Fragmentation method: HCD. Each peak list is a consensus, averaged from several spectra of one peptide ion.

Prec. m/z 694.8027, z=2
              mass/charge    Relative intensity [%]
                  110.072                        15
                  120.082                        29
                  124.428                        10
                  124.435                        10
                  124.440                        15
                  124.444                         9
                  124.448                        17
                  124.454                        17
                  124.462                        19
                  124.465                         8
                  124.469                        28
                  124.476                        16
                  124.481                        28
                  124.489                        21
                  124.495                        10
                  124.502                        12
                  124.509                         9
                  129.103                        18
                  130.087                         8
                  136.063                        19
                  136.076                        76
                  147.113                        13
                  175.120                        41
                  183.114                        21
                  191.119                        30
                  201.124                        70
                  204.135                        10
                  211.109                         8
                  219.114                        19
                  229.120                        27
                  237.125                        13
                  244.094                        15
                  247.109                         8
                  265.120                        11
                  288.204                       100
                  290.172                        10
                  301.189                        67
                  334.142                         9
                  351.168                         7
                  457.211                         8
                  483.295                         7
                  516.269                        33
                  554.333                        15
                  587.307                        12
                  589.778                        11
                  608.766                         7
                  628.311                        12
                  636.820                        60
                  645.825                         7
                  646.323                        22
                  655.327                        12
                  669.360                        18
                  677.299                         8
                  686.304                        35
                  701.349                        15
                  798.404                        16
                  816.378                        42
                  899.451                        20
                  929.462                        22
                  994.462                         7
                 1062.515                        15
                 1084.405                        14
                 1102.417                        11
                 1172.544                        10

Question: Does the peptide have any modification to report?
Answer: Yes. What should be reported: phosphorylation on S8.

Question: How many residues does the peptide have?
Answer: Number of residues: 12.

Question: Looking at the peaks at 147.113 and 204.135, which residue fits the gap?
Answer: The gap comes to 57.022. The residue that fits is glycine (G), residue mass 57.021.

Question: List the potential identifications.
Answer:
  EVYTEDAS(ph)LPGK, probability 0.99

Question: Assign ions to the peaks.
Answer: 136.076 (imm(Y)) | 201.124 (a2) | 301.189 (y3) | 686.304 (parent-17^2+) | 229.120 (b2) | 899.451 (y9-98) | 129.103 (y1-18) | 669.360 (y7-98) | 798.404 (y8-98) | 1062.515 (y10-98) | 554.333 (y6-98) | 147.113 (y1) | 204.135 (y2) | 211.109 (b2-18) | 130.087 (y1-17) | 645.825 (parent-98^2+) | 483.295 (y5-98)

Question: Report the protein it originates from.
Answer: Protein TraP (traP, P41068), residues 161 to 172.

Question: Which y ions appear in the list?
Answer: y1, y2 and y3.